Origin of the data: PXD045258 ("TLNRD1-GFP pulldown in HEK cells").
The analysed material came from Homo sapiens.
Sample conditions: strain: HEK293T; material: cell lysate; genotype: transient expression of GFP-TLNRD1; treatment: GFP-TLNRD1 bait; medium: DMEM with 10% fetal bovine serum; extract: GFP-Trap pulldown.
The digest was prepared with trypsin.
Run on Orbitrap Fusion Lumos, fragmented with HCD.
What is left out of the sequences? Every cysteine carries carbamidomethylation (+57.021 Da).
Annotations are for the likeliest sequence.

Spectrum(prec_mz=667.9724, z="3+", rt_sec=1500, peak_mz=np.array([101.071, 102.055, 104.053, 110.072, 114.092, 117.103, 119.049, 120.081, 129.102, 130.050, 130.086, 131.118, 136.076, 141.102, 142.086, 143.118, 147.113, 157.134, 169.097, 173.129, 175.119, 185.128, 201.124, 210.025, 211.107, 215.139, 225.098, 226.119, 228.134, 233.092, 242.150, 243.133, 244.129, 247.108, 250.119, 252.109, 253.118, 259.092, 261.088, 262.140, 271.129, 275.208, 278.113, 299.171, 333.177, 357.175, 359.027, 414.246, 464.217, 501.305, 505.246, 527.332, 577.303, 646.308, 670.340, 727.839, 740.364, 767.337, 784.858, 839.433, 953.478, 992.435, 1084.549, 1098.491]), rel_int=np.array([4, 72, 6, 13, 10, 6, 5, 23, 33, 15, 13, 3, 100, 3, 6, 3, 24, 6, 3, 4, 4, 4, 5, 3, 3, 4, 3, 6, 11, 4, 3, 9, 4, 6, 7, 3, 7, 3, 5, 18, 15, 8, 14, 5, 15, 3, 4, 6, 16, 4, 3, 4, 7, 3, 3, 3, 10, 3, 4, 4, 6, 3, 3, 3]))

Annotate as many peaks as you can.
m/z 102.055: imm E
m/z 104.053: imm M
m/z 110.072: imm H
m/z 114.092: a1
m/z 129.102: y1-H2O
m/z 130.086: y1-NH3
m/z 136.076: imm Y
m/z 142.086: b1
m/z 147.113: y1
m/z 225.098: int SH
m/z 243.133: a2
m/z 244.129: y2-H2O
m/z 250.119: int YN-CO
m/z 252.109: int HN
m/z 253.118: b2-H2O
m/z 262.140: y2
m/z 271.129: b2
m/z 278.113: int YN
m/z 333.177: y3
m/z 464.217: y4
m/z 577.303: y5
m/z 646.308: y11++
m/z 727.839: y12++
m/z 740.364: y6
m/z 784.858: y13++
m/z 839.433: y7
m/z 953.478: y8

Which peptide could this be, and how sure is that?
{"[Formyl]-LEYNYNSHNVYIMADK": 0.85}